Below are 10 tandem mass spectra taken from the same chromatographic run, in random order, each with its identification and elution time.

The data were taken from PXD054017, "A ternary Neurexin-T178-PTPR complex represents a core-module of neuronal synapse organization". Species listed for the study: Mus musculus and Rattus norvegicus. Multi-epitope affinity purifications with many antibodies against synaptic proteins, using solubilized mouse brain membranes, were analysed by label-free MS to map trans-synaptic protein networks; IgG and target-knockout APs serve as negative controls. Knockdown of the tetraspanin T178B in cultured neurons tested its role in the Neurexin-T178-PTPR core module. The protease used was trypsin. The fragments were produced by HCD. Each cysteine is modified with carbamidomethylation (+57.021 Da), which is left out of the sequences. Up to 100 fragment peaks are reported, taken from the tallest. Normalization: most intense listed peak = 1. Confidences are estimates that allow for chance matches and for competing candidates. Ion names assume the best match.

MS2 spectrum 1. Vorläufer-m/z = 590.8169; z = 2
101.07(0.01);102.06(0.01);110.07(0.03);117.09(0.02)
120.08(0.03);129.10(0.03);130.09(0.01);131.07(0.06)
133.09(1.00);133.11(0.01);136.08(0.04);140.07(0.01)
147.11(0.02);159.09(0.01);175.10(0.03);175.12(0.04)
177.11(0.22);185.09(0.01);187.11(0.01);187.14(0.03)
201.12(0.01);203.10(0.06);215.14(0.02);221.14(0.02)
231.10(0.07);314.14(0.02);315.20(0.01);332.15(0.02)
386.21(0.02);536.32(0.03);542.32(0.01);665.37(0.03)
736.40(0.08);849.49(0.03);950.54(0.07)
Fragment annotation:
| m/z | ion |
|---|---|
| 102.06 | E immonium |
| 136.08 | Y immonium |
| 175.12 | y1 |
| 203.10 | a2 |
| 231.10 | b2 |
| 314.14 | b3-H2O |
| 332.15 | b3 |
| 536.32 | y4 |
| 665.37 | y5 |
| 736.40 | y6 |
| 849.49 | y7 |
| 950.54 | y8 |
Proposed peptide: TETLAEYVVR
Reliability: 99%
Eluted at 50.2 min

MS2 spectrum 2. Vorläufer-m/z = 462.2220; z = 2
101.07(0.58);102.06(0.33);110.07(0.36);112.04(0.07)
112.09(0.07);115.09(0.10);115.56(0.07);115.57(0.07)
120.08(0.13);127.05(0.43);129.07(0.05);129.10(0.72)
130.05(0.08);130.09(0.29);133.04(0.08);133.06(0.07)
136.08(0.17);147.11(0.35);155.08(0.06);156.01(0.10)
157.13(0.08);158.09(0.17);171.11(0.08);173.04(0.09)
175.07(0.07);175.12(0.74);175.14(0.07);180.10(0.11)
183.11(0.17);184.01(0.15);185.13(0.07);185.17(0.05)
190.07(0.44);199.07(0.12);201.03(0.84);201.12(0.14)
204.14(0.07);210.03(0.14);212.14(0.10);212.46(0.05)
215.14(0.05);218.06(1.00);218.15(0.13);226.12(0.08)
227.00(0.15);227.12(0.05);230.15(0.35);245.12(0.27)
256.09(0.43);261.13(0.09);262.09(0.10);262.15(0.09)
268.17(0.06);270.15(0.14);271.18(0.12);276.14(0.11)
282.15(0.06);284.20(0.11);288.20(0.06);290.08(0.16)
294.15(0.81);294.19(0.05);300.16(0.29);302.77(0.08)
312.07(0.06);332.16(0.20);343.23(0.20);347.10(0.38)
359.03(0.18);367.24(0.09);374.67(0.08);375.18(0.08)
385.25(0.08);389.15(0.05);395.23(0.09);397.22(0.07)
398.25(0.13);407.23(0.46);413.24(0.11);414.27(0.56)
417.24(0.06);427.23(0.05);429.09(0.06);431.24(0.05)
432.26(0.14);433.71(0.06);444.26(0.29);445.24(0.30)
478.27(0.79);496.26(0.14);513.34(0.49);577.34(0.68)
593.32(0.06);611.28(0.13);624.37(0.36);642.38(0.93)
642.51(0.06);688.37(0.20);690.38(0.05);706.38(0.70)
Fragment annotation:
| m/z | ion |
|---|---|
| 102.06 | E immonium |
| 129.10 | y1-H2O |
| 130.09 | y1-NH3 |
| 133.04 | C(cam) immonium |
| 147.11 | y1 |
| 190.07 | a2 |
| 218.06 | b2 |
| 230.15 | y2-CH4SO |
| 276.14 | y2-H2O |
| 282.15 | internal EVA-H2O |
| 284.20 | internal VAL |
| 294.15 | y2 |
| 300.16 | internal EVA |
| 332.16 | internal ALM(+15.99) |
| 343.23 | y3-CH4SO |
| 347.10 | b3 |
| 389.15 | internal CEV |
| 407.23 | y3 |
| 413.24 | internal EVAL |
| 414.27 | y4-CH4SO |
| 431.24 | internal VALM(+15.99) |
| 433.71 | y7²⁺ |
| 478.27 | y4 |
| 513.34 | y5-CH4SO |
| 577.34 | y5 |
| 642.38 | y6-CH4SO |
| 688.37 | y6-H2O |
| 706.38 | y6 |
Proposed peptide: GCEVALM(+15.99)K
Reliability: 99%
Eluted at 25.4 min

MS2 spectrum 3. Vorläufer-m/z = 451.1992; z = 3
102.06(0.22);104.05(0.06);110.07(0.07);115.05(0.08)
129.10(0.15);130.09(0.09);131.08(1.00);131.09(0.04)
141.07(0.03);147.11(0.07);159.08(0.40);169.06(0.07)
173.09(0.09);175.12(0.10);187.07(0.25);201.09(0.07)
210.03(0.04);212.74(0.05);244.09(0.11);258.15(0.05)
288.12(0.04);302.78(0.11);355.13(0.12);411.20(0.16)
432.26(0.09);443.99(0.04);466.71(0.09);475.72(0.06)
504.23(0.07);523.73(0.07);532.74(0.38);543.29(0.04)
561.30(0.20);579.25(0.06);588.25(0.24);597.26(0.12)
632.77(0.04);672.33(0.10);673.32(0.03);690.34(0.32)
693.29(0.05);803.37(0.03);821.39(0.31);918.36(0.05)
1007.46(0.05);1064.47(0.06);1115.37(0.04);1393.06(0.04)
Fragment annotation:
| m/z | ion |
|---|---|
| 102.06 | E immonium |
| 104.05 | M immonium |
| 115.05 | internal GG |
| 129.10 | y1-H2O |
| 130.09 | y1-NH3 |
| 131.08 | a2 |
| 141.07 | b2-H2O |
| 147.11 | y1 |
| 159.08 | b2 |
| 169.06 | internal EG-H2O |
| 173.09 | internal AE-CO |
| 187.07 | internal EG |
| 201.09 | internal AE |
| 244.09 | internal EGG |
| 258.15 | y2-H2O |
| 288.12 | b3 |
| 411.20 | y6²⁺ |
| 432.26 | y3 |
| 466.71 | y7-H2O²⁺ |
| 475.72 | y7²⁺ |
| 504.23 | y8²⁺ |
| 523.73 | y9-H2O²⁺ |
| 532.74 | y9²⁺ |
| 543.29 | y4-H2O |
| 561.30 | y4 |
| 588.25 | y10-H2O²⁺ |
| 597.26 | y10²⁺ |
| 632.77 | y11²⁺ |
| 672.33 | y5-H2O |
| 673.32 | y5-NH3 |
| 690.34 | y5 |
| 803.37 | y6-H2O |
| 821.39 | y6 |
| 1007.46 | y8 |
| 1064.47 | y9 |
Proposed peptide: SAEGGEMEEREK
Reliability: 99%
Eluted at 16.4 min

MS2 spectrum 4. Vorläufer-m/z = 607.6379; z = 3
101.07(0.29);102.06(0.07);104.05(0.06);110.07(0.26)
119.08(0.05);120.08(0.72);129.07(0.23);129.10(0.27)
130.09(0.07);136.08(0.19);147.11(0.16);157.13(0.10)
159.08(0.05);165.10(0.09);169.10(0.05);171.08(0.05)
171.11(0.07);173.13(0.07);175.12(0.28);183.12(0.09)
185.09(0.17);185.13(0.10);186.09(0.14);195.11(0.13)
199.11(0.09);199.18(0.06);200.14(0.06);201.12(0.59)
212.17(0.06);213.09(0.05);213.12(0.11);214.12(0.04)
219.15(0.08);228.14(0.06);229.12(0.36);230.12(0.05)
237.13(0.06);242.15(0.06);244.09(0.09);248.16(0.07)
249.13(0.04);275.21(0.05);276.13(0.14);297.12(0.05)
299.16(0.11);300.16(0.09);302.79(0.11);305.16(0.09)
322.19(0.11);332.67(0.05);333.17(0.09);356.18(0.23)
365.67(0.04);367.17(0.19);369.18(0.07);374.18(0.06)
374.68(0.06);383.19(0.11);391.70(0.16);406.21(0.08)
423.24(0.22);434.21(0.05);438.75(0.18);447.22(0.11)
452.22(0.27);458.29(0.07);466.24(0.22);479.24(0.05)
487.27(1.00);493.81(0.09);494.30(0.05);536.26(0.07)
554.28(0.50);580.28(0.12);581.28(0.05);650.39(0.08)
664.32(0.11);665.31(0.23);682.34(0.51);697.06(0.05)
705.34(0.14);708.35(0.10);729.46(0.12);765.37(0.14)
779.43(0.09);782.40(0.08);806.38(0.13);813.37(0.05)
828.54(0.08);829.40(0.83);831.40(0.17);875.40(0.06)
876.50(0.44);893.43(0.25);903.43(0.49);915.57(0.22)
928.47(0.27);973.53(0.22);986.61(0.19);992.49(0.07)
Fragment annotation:
| m/z | ion |
|---|---|
| 101.07 | Q immonium |
| 104.05 | M immonium |
| 110.07 | H immonium |
| 120.08 | F immonium |
| 175.12 | y1 |
| 213.09 | b2-NH3 |
| 305.16 | y2-NH3 |
| 322.19 | y2 |
| 332.67 | y5-H2O²⁺ |
| 367.17 | b3 |
| 374.18 | b7-H2O²⁺ |
| 374.68 | b7-NH3²⁺ |
| 383.19 | b7²⁺ |
| 406.21 | y3-NH3 |
| 423.24 | y3 |
| 447.22 | b8²⁺ |
| 466.24 | b4 |
| 479.24 | internal QHVN |
| 536.26 | y4-H2O |
| 554.28 | y4 |
| 580.28 | b5 |
| 664.32 | y5-H2O |
| 665.31 | y5-NH3 |
| 682.34 | y5 |
| 708.35 | b6 |
| 765.37 | b7 |
| 829.40 | y6 |
| 875.40 | b8-H2O |
| 893.43 | b8 |
| 928.47 | y7 |
| 992.49 | b9 |
Proposed peptide: TQHVNQGQVFQMTFR
Reliability: 99%
Eluted at 48.9 min

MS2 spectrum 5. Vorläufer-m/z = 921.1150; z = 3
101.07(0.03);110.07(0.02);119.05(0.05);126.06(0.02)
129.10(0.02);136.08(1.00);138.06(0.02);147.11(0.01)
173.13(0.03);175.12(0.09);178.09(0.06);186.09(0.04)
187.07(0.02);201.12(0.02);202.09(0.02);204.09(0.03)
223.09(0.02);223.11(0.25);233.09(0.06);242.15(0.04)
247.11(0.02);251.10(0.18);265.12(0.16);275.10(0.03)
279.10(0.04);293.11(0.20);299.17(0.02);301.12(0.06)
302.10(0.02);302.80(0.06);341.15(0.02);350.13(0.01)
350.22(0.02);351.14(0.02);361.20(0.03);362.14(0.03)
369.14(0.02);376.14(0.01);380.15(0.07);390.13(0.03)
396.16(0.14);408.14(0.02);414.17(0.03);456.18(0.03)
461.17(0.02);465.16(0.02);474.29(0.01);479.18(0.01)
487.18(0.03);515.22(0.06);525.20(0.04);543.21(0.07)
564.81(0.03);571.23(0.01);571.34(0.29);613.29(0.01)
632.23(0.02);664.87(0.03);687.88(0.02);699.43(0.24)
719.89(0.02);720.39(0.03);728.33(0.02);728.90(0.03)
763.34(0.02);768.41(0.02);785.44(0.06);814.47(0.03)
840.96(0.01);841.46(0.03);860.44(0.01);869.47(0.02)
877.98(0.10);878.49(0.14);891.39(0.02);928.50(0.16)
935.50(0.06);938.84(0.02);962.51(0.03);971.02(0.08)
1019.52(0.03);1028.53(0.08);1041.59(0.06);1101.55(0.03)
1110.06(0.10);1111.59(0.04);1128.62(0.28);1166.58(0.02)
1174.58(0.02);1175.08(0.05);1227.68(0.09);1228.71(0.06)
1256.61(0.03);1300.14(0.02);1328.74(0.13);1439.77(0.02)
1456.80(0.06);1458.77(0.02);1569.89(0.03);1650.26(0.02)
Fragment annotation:
| m/z | ion |
|---|---|
| 101.07 | Q immonium |
| 136.08 | Y immonium |
| 173.13 | internal TV-CO |
| 175.12 | y1 |
| 186.09 | internal GQ |
| 187.07 | internal DA |
| 201.12 | internal TV |
| 223.11 | a2 |
| 233.09 | b2-H2O |
| 242.15 | internal QL |
| 251.10 | b2 |
| 265.12 | internal YE-CO |
| 275.10 | internal YE-H2O |
| 279.10 | internal YD |
| 293.11 | internal YE |
| 299.17 | internal GQL |
| 301.12 | internal DGQ |
| 302.10 | internal DAD |
| 350.13 | internal YDA |
| 350.22 | y5²⁺ |
| 361.20 | y2 |
| 362.14 | internal SYE-H2O |
| 380.15 | internal SYE |
| 390.13 | internal EYD-H2O |
| 396.16 | b3-H2O |
| 408.14 | internal EYD |
| 414.17 | b3 |
| 456.18 | internal YEY |
| 465.16 | internal YDAD |
| 474.29 | y3 |
| 515.22 | a4 |
| 525.20 | b4-H2O |
| 543.21 | b4 |
| 564.81 | y9²⁺ |
| 571.34 | y4 |
| 664.87 | y11²⁺ |
| 699.43 | y5 |
| 719.89 | y12-H2O²⁺ |
| 720.39 | y12-NH3²⁺ |
| 728.90 | y12²⁺ |
| 785.44 | y13²⁺ |
| 814.47 | y6 |
| 840.96 | y14-NH3²⁺ |
| 841.46 | y14-NH3²⁺+i |
| 869.47 | y15-NH3²⁺ |
| 877.98 | y15²⁺ |
| 878.49 | y15²⁺+i |
| 928.50 | y7 |
| 935.50 | y16²⁺ |
| 962.51 | y17-NH3²⁺ |
| 971.02 | y17²⁺ |
| 1019.52 | y18-H2O²⁺ |
| 1028.53 | y18²⁺ |
| 1041.59 | y8 |
| 1101.55 | y19-NH3²⁺ |
| 1110.06 | y19²⁺ |
| 1111.59 | y9-NH3 |
| 1128.62 | y9 |
| 1174.58 | y20²⁺ |
| 1175.08 | y20²⁺+i |
| 1227.68 | y10 |
| 1328.74 | y11 |
| 1439.77 | y12-NH3 |
| 1456.80 | y12 |
| 1569.89 | y13 |
Proposed peptide: YSYEYDADGQLQTVSINDKPLWR
Reliability: 99%
Eluted at 60.5 min

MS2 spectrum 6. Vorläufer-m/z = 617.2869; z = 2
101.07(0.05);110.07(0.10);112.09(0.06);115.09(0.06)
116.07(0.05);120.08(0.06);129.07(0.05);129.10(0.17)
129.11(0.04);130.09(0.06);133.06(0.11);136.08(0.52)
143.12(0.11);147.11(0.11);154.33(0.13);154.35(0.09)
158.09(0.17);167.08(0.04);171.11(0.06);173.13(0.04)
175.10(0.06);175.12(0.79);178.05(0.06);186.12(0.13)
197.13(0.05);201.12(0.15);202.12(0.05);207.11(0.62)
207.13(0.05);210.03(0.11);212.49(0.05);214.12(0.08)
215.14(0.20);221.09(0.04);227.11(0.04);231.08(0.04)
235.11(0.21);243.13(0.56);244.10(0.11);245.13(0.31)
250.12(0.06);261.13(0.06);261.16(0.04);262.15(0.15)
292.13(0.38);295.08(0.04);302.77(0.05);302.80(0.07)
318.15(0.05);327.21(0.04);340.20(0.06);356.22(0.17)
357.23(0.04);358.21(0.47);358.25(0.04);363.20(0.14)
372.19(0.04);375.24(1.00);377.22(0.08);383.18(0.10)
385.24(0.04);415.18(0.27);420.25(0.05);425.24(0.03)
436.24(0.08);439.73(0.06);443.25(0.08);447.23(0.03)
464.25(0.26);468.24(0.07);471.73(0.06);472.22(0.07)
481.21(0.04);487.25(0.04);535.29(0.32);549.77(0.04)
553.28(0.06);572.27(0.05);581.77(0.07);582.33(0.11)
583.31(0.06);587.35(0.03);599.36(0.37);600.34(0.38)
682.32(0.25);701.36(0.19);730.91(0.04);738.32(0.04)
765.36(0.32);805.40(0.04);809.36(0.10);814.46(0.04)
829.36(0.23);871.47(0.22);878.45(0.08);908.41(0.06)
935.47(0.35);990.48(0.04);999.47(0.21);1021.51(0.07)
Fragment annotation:
| m/z | ion |
|---|---|
| 112.09 | R-NH3 immonium |
| 129.11 | R immonium |
| 136.08 | Y immonium |
| 158.09 | y1-NH3 |
| 175.12 | y1 |
| 207.11 | a2 |
| 235.11 | b2 |
| 245.13 | y2-NH3 |
| 262.15 | y2 |
| 292.13 | b3 |
| 318.15 | internal GLM(+15.99) |
| 363.20 | y3 |
| 383.18 | y7-CH4SO²⁺ |
| 415.18 | y7²⁺ |
| 439.73 | y8-CH4SO²⁺ |
| 464.25 | y4 |
| 471.73 | y8²⁺ |
| 472.22 | y8²⁺+i |
| 481.21 | internal YGLM(+15.99) |
| 535.29 | y5 |
| 549.77 | y10-CH4SO²⁺ |
| 581.77 | y10²⁺ |
| 682.32 | y6 |
| 765.36 | y7-CH4SO |
| 829.36 | y7 |
| 878.45 | y8-CH4SO |
| 935.47 | y9-CH4SO |
| 999.47 | y9 |
Proposed peptide: AYGLM(+15.99)M(+15.99)ATTSR
Reliability: 99%
Eluted at 31.2 min

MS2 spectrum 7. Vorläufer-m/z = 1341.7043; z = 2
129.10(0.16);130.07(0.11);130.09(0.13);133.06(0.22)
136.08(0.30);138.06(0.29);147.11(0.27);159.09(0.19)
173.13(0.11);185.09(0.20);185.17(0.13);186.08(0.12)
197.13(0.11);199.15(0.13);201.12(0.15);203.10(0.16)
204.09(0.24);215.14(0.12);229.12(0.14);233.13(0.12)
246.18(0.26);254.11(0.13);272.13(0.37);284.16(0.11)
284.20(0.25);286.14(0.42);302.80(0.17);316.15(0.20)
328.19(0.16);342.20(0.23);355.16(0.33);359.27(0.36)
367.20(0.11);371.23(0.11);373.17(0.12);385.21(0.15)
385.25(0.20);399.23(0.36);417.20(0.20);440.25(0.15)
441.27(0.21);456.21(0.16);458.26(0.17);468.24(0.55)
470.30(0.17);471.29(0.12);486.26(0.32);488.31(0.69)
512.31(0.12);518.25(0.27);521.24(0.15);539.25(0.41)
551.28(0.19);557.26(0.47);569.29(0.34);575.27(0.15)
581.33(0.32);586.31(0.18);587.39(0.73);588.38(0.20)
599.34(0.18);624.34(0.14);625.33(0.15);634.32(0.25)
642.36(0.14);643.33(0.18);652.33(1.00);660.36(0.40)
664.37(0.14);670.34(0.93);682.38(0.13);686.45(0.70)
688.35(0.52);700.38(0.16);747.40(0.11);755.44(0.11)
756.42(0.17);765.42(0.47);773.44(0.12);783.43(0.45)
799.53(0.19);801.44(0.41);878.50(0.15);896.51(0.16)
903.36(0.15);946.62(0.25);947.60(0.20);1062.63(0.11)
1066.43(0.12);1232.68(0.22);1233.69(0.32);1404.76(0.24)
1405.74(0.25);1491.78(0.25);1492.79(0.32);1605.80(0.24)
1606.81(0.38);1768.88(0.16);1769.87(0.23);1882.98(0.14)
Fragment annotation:
| m/z | ion |
|---|---|
| 129.10 | y1-H2O |
| 130.09 | y1-NH3 |
| 136.08 | Y immonium |
| 147.11 | y1 |
| 185.09 | b2-H2O |
| 203.10 | b2 |
| 246.18 | y2 |
| 272.13 | b3-H2O |
| 284.20 | internal GLI |
| 286.14 | internal LDG |
| 316.15 | internal SLD |
| 328.19 | internal VVE |
| 342.20 | internal VEL |
| 359.27 | y3 |
| 373.17 | internal SLDG |
| 385.21 | b4-H2O |
| 399.23 | internal LDGL |
| 417.20 | internal TSLD |
| 441.27 | internal IVVE |
| 470.30 | y4-H2O |
| 471.29 | y4-NH3 |
| 488.31 | y4 |
| 518.25 | b5 |
| 557.26 | b6-H2O |
| 575.27 | b6 |
| 587.39 | y5 |
| 660.36 | a7 |
| 670.34 | b7-H2O |
| 686.45 | y6 |
| 688.35 | b7 |
| 773.44 | a8 |
| 783.43 | b8-H2O |
| 799.53 | y7 |
| 801.44 | b8 |
| 896.51 | b9-H2O |
| 946.62 | y8 |
| 1232.68 | y11 |
| 1233.69 | y11+i |
| 1404.76 | y13 |
| 1491.78 | y14 |
| 1492.79 | y14+i |
| 1605.80 | y15 |
| 1606.81 | y15+i |
| 1768.88 | y16 |
| 1769.87 | y16+i |
Proposed peptide: TTSLDGLILYNSGDGNDFIVVELVK
Reliability: 99%
Eluted at 75.1 min

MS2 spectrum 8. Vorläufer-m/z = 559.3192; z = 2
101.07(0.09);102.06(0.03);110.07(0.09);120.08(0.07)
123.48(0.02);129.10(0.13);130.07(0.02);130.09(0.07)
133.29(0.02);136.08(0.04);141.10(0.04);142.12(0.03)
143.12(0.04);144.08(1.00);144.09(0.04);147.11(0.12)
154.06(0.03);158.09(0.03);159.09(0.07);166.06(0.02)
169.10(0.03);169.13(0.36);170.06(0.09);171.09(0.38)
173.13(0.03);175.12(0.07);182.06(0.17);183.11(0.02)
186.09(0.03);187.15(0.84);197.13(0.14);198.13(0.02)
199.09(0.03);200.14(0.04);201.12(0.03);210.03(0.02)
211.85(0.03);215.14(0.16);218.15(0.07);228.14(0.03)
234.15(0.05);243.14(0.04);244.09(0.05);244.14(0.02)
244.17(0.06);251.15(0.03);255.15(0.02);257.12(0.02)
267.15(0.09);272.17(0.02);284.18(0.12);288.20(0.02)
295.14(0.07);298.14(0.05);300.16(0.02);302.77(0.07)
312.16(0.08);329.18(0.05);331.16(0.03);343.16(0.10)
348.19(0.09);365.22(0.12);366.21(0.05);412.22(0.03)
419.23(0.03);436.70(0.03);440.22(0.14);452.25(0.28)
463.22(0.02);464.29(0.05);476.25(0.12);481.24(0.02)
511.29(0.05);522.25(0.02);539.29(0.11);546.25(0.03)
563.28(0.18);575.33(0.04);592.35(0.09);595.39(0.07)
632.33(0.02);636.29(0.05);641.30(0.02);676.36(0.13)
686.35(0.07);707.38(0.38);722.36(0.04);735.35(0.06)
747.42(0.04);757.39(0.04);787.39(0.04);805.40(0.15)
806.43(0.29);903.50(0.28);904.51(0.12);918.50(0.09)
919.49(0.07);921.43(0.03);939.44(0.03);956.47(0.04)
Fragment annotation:
| m/z | ion |
|---|---|
| 101.07 | Q immonium |
| 120.08 | F immonium |
| 129.10 | y1-H2O |
| 130.09 | y1-NH3 |
| 147.11 | y1 |
| 187.15 | a2 |
| 197.13 | b2-H2O |
| 198.13 | b2-H2O+i |
| 200.14 | y2-H2O |
| 201.12 | y2-NH3 |
| 215.14 | b2 |
| 218.15 | y2 |
| 343.16 | internal VDQ |
| 365.22 | y3 |
| 440.22 | internal PVDQ |
| 452.25 | y8²⁺ |
| 464.29 | y4 |
| 539.29 | internal PVDQV |
| 592.35 | y5 |
| 707.38 | y6 |
| 903.50 | y8 |
Proposed peptide: TLPVDQVFAK
Reliability: 99%
Eluted at 51.3 min

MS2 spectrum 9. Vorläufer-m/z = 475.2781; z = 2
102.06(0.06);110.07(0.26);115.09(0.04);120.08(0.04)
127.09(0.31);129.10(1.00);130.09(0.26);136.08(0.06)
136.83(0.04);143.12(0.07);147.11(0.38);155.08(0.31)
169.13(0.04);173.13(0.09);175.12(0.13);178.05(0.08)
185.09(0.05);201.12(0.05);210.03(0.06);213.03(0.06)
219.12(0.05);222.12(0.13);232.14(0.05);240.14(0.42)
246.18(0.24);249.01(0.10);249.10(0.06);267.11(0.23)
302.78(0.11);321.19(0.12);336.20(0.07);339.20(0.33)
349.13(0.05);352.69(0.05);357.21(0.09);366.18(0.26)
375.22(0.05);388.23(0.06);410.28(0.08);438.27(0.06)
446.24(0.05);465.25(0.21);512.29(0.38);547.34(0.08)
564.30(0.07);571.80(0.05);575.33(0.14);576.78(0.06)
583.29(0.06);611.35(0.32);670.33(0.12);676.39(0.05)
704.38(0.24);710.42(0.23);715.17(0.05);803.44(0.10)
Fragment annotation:
| m/z | ion |
|---|---|
| 102.06 | E immonium |
| 110.07 | H immonium |
| 129.10 | y1-H2O |
| 130.09 | y1-NH3 |
| 147.11 | y1 |
| 222.12 | b2-H2O |
| 240.14 | b2 |
| 246.18 | y2 |
| 249.10 | internal HE-H2O |
| 267.11 | internal HE |
| 321.19 | b3-H2O |
| 336.20 | internal VVH |
| 339.20 | b3 |
| 352.69 | b6²⁺ |
| 357.21 | y3-H2O |
| 366.18 | internal VHE |
| 375.22 | y3 |
| 410.28 | a4 |
| 438.27 | b4 |
| 465.25 | internal VVHE |
| 512.29 | y4 |
| 547.34 | a5 |
| 575.33 | b5 |
| 611.35 | y5 |
| 704.38 | b6 |
| 710.42 | y6 |
| 803.44 | b7 |
Proposed peptide: (-17.03)-QKVVHEVK
Reliability: 99%
Eluted at 18.1 min

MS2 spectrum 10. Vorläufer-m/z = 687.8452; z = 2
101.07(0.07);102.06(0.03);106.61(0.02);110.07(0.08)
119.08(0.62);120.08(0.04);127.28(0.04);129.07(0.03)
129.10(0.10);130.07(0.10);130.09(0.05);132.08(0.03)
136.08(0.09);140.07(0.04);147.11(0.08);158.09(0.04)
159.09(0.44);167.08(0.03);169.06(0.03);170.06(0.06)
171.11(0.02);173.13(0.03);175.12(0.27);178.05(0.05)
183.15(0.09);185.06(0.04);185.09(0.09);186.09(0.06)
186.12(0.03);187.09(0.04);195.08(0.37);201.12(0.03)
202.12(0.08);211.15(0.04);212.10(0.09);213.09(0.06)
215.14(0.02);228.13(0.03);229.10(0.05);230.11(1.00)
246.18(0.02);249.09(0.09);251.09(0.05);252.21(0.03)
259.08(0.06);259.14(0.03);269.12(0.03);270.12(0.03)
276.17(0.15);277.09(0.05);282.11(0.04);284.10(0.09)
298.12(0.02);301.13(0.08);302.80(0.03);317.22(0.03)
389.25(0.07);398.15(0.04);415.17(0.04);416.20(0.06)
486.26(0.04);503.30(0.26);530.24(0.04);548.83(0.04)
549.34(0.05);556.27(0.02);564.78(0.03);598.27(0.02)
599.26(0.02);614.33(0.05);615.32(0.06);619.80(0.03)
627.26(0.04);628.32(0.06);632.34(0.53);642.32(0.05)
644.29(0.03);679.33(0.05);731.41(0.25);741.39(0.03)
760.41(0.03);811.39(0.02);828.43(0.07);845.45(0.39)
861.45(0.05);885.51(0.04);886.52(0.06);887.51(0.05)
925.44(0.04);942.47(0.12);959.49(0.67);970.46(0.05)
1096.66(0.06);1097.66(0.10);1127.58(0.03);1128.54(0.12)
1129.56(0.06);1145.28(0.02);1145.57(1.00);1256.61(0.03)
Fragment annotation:
| m/z | ion |
|---|---|
| 101.07 | Q immonium |
| 102.06 | E immonium |
| 158.09 | y1-NH3 |
| 159.09 | W immonium |
| 175.12 | y1 |
| 202.12 | a2 |
| 212.10 | b2-H2O |
| 213.09 | b2-NH3 |
| 215.14 | internal LT |
| 228.13 | internal NL |
| 230.11 | b2 |
| 259.14 | y2-NH3 |
| 276.17 | y2 |
| 301.13 | internal WN |
| 389.25 | y3 |
| 415.17 | internal WNN |
| 416.20 | b3 |
| 503.30 | y4 |
| 530.24 | b4 |
| 564.78 | y9-NH3²⁺ |
| 614.33 | y5-H2O |
| 615.32 | y5-NH3 |
| 627.26 | b5-NH3 |
| 628.32 | y10-H2O²⁺ |
| 632.34 | y5 |
| 679.33 | precursor-NH3²⁺ |
| 731.41 | y6 |
| 828.43 | y7-NH3 |
| 845.45 | y7 |
| 942.47 | y8-NH3 |
| 959.49 | y8 |
| 1145.57 | y9 |
| 1256.61 | y10-NH3 |
Proposed peptide: TQWNNVENLTR
Reliability: 99%
Eluted at 45.4 min